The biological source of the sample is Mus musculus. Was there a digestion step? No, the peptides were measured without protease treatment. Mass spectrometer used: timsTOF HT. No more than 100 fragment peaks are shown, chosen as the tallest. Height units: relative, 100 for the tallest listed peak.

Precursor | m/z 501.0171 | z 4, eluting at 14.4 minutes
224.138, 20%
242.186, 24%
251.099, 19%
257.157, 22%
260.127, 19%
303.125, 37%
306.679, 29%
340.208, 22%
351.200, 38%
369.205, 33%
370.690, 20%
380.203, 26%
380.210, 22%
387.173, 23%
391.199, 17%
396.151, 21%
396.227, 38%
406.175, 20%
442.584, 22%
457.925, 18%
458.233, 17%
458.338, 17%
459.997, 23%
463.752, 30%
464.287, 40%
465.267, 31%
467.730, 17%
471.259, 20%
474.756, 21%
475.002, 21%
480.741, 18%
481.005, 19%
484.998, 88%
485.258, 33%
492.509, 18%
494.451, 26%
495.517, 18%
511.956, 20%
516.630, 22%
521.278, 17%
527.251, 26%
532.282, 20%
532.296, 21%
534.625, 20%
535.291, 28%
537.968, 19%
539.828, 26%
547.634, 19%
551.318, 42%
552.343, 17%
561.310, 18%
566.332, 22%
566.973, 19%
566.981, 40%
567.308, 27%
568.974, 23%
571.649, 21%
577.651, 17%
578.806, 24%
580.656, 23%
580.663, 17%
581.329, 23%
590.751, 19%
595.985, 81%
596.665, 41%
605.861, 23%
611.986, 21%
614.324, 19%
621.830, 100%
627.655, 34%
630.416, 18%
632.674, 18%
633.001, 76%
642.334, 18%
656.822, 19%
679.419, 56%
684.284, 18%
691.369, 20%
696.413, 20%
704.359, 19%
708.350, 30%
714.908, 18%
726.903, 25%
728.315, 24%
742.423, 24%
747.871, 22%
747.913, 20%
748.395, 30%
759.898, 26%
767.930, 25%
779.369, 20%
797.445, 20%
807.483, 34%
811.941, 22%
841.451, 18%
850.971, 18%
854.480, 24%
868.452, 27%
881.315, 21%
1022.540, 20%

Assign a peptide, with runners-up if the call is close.
* SQSSQLKSYGQQKSLKGF	confident

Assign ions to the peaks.
224.138: y4-NH3²⁺ | 303.125: b3 | 340.208: y6²⁺ | 351.200: y3 | 380.203: b7²⁺ | 464.287: y4 | 537.968: y14³⁺ | 551.318: y5 | 566.981: y15³⁺ | 595.985: y16³⁺ | 621.830: y11²⁺ | 679.419: y6 | 742.423: y13²⁺ | 797.445: y14-H2O²⁺ | 807.483: y7 | 841.451: y15-NH3²⁺

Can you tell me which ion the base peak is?
m/z 621.830 is due to y11²⁺, that is, the last 11 residues (SYGQQKSLKGF), charge 2+.

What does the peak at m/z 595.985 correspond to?
It is y16³⁺ at m/z 595.985: the last 16 residues (SSQLKSYGQQKSLKGF), charge 3+.

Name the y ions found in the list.
y3, y4, y5, y6, y7, y11, y13, y14, y15 and y16.